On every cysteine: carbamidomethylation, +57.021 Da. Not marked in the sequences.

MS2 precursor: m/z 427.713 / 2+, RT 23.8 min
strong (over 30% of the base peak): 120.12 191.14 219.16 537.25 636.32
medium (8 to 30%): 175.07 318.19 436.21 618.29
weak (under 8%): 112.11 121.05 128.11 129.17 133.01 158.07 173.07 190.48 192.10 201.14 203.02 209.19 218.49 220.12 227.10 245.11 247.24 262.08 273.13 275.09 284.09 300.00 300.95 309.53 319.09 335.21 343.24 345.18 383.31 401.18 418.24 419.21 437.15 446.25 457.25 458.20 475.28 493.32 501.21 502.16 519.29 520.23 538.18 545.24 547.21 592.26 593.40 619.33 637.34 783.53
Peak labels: 120.12 = immonium F | 158.07 = y1-NH3 | 175.07 = y1 | 191.14 = a2 | 201.14 = b2-H2O | 219.16 = b2 | 318.19 = b3 | 335.21 = y2 | 436.21 = y3 | 437.15 = y3 13C | 519.29 = y4-H2O | 537.25 = y4 | 538.18 = y4 13C | 618.29 = y5-H2O | 636.32 = y5 | 637.34 = y5 13C
Call: AFVTTCR - 99%
PTMs: only the fixed ones
Elemental formula: C36H59N11O11S
Theoretical neutral mass: 853.4116 Da
Cleavages seen: 5 of 6
Measured neutral mass: 853.411 Da

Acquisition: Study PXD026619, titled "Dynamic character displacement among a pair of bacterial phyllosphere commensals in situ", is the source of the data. Species in the dataset: Rhizobium sp. Leaf68 and Sphingomonas sp. Leaf257. Proteins were cut into peptides with trypsin. Precursors were fragmented using HCD; instrument: Orbitrap Fusion. Fragment masses are of low resolution, good to about 0.5 m/z.